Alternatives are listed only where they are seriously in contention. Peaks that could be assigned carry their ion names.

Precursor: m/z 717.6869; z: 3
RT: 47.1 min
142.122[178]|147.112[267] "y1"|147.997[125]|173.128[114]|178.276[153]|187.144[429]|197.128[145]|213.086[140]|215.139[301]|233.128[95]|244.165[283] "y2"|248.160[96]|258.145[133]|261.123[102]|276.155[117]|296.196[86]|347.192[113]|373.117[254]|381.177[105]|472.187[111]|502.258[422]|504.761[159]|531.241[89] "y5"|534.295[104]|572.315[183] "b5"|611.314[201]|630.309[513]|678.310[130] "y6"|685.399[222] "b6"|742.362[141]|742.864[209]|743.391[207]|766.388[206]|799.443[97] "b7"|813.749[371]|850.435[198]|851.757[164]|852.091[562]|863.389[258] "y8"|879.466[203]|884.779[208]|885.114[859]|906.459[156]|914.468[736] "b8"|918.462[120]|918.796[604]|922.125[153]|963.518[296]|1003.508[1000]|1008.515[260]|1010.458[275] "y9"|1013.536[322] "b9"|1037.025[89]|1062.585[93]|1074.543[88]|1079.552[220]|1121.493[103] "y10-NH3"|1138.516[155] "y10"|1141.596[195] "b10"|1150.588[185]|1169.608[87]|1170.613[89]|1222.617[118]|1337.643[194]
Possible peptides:
1. (carb)-TARSLLNDVQFGQFGDDPK, about even

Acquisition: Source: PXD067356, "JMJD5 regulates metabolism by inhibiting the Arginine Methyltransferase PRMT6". Species listed for the study: Homo sapiens and Mus musculus. PAC digest on HILIC beads (KingFisher) with trypsin; nanoLC on 25 cm Aurora C18 column, 70 min gradient; Orbitrap Fusion Lumos, DIA mode (45 windows). Recorded for this sample: genotype: JMJD5 wild type. Digestion: trypsin. Mass spectrometer Orbitrap Fusion Lumos, fragmentation HCD.